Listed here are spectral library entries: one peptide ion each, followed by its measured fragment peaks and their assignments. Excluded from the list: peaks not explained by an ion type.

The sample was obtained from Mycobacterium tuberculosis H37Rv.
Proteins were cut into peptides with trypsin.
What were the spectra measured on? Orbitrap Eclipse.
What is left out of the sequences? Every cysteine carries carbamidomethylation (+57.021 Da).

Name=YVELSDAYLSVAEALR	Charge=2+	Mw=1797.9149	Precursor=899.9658
    235.144   100 (a2)
    136.075   60 (Imm-Y)
    1294.673   55 (y12)
    263.140   45 (b2)
    745.424   41 (y7)
    858.509   40 (y8)
    1092.612   38 (y10)
    1021.574   37 (y9)
    175.119   33 (y1)
    1207.637   29 (y11)
    392.183   27 (b3)
    359.242   19 (y3)
    559.316   15 (y5)
    1408.762   15 (y13 iso1)
    1407.767   14 (y13)
    229.118   13 (int. VE)
    215.139   13 (int. EL-CO)
    658.391   12 (y6)
    1537.818   9 (y14 iso1)
    201.123   9 (int. LS)
    243.134   9 (int. EL)
    274.103   8 (int. SDA)
    225.124   7 (int. EL-H2O)
    1536.809   7 (y14)
    288.205   6 (y2)
//
Confidence: 0.99